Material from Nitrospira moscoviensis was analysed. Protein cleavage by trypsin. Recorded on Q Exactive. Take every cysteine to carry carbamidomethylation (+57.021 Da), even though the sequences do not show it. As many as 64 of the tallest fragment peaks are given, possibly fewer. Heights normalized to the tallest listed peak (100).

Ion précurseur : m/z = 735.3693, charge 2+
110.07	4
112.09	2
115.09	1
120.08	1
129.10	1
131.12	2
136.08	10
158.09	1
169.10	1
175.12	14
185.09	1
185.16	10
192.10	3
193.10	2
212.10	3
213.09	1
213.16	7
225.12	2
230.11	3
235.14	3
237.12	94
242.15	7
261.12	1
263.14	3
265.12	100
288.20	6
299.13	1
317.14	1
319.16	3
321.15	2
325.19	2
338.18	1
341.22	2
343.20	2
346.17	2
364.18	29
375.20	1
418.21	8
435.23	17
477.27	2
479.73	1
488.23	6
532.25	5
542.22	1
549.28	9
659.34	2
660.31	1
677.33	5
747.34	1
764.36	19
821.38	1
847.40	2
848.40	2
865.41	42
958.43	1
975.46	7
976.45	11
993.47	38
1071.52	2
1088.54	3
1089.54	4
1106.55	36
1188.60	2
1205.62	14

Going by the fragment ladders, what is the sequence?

From precursor m/z 735.3693 and charge 2+, the neutral mass comes to 1468.724 Da.

y ladder from the C-terminus, baseline water + proton = 19.018:
y1 175.12: +156.10 = R
y2 338.18: +163.06 = Y
y3 435.23: +97.05 = P
y4 549.28: +114.05 = N
y5 677.33: +128.05 = Q
y6 764.36: +87.03 = S
y7 865.41: +101.05 = T
y8 993.47: +128.06 = Q
y9 1106.55: +113.08 = L/I
y10 1205.62: +99.07 = V
Subtract the last y ion from the whole peptide (MH+): 264.11 = tentatively T + Y, order unknown

Stepping through the b ions from the N-terminus, beginning from a proton (1.007):
b2 265.12: +264.11 = tentatively T + Y, order unknown
b3 364.18: +99.06 = V
b4 477.27: +113.09 = L/I

Combined: [264.11]VLQTSQNPYR. These steps give only the mass of each gap. Read L as L or I.

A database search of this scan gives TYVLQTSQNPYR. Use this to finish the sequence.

TY accounts for the 264.11 gap (calc. 264.111).
Calculated mass 1468.731 Da; observed 1468.724 Da.

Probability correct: 0.99
Fragment assignments: b2 (265.12), a2 (237.12), y7 (865.41), y8 (993.47), y9 (1106.55), b3 (364.18), y6 (764.36), y3 (435.23), y10 (1205.62), y1 (175.12), y8-17 (976.45), internal VL-28 (185.16), Y immonium (136.08), y4 (549.28), y3-17 (418.21), internal VL (213.16), internal LQ (242.15), y8-18 (975.46), y8-18(2+) (488.23), y5 (677.33), y4-17 (532.25), y9-17 (1089.54), internal YV (263.14), internal YV-28 (235.14), internal QT (230.11), y9-18 (1088.54), internal NP (212.10), y10-17 (1188.60), internal LQT (343.20), b3-18 (346.17), internal VLQ (341.22), b4 (477.27), y7-18 13C (848.40), y7-18 (847.40), y2-17 (321.15), R-17 immonium (112.09), internal LQT-18 (325.19), y1-17 (158.09), y2 (338.18), y5-17 (660.31), internal PY (261.12), internal QTS (317.14), internal QTS-18 (299.13), y6-17 (747.34)